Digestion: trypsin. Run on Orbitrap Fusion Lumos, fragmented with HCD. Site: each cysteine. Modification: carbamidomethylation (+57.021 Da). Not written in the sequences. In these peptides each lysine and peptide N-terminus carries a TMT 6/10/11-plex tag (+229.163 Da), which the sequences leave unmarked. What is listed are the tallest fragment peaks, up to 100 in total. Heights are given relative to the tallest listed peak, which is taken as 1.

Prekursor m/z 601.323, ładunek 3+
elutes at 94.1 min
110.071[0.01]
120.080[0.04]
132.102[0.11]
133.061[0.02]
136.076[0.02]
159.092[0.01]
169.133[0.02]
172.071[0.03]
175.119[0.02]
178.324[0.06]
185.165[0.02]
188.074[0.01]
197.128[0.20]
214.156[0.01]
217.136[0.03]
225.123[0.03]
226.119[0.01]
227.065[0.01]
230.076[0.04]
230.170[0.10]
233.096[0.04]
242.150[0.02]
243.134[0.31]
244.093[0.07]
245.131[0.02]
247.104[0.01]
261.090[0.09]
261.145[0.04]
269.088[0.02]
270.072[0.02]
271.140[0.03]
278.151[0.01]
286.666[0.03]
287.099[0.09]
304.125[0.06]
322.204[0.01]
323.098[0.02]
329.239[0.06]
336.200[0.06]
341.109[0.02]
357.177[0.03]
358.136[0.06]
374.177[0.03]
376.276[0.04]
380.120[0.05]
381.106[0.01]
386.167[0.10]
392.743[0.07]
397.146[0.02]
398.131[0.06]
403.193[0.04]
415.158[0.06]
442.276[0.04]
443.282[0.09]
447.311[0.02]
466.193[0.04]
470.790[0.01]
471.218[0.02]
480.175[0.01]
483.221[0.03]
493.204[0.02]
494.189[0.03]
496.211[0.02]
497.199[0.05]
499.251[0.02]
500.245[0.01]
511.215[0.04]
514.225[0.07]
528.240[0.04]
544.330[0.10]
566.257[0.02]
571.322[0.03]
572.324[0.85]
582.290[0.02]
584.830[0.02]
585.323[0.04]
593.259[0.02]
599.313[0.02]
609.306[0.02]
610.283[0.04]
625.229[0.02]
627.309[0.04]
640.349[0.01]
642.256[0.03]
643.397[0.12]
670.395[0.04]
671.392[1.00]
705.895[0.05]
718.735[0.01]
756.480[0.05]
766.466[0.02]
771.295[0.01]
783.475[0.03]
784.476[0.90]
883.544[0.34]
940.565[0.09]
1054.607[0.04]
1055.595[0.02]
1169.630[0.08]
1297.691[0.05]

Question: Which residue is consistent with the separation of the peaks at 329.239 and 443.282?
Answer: The gap is 114.043, which matches asparagine (N), residue mass 114.043.

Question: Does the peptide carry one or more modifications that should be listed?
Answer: Negative.

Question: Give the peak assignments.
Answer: 132.102 (y1), 261.145 (y2), 329.239 (b1), 443.282 (b2), 572.324 (b3), 671.392 (b4), 784.476 (b5), 883.544 (b6), 940.565 (b7), 1054.607 (b8), 1169.630 (b9), 1297.691 (b10), 243.134 (y2-H2O), 374.177 (y3-H2O), 766.466 (b5-H2O), 544.330 (a3), 643.397 (a4), 756.480 (a5), 172.071 (internal GN), 214.156 (internal QL-CO), 217.136 (internal LM-CO), 230.076 (internal ND), 233.096 (internal ME-CO), 242.150 (internal QL), 244.093 (internal NE), 245.131 (internal LM), 261.090 (internal ME), 271.140 (internal VGN), 287.099 (internal GND), 357.177 (internal DQL), 358.136 (internal NDQ), 386.167 (internal VGND), 415.158 (internal GNDQ), 471.218 (internal NDQL), 230.170 (cleaved tag)

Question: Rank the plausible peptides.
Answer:
1) VNEVIVGNDQLMEI, 0.99

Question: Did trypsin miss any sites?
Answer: Zero.

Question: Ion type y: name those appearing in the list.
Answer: y1 and y2.